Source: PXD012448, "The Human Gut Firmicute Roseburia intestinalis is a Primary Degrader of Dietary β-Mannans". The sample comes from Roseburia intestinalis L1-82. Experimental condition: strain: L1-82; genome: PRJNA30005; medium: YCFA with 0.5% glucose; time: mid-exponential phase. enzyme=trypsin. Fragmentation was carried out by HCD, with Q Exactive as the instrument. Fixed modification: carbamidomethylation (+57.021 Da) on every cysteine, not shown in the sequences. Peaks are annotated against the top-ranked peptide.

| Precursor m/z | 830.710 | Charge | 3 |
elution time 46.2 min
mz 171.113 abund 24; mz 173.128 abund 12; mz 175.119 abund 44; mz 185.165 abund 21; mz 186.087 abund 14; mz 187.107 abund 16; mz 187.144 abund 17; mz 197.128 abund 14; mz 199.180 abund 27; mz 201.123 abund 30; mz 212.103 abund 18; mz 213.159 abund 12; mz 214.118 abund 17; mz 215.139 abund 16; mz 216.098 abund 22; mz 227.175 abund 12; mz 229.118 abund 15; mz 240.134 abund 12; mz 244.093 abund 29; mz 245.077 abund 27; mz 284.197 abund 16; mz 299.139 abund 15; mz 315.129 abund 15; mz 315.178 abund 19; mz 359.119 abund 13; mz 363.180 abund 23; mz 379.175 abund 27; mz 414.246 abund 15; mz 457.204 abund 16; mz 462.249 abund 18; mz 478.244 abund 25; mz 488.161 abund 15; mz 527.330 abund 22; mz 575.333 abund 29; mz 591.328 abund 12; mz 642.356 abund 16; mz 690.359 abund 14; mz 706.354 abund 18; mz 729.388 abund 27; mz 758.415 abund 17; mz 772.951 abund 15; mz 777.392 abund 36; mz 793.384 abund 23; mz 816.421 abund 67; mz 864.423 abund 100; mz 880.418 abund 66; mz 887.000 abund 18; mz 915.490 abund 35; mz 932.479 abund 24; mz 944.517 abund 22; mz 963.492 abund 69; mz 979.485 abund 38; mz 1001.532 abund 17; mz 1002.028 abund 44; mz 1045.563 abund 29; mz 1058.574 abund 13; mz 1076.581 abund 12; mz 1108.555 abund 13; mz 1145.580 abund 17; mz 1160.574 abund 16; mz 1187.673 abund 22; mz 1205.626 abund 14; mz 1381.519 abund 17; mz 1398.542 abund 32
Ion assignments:
175.12 → y1
214.12 → b3
315.13 → internal ANE
315.18 → y3-CH4SO
359.12 → internal NED
379.18 → y3
414.25 → y4-CH4SO
457.20 → b5
478.24 → y4
488.16 → internal NEDE
527.33 → y5-CH4SO
591.33 → y5
642.36 → y6-CH4SO
706.35 → y6
729.39 → y7-CH4SO
793.38 → y7
816.42 → y8-CH4SO
880.42 → y8
915.49 → y9-CH4SO
979.49 → y9
1381.52 → b13-NH3
1398.54 → b13
Proposed peptides:
1. AAANESFGYNEDEIVSSDIVGM[Oxidation]R, probability 99%
PTMs: oxidation on M22
Monoisotopic mass: 2489.1016 Da
Intensity explained: 38%
Backbone bonds with an ion: 11 of 22
Protein: Glyceraldehyde-3-phosphate dehydrogenase (gap, C7GDN3)
Protein's organism: Roseburia intestinalis
Neutral mass: 2489.108 Da
Residues whose order the peaks leave open: N4-E5, S6-E13, G21-M22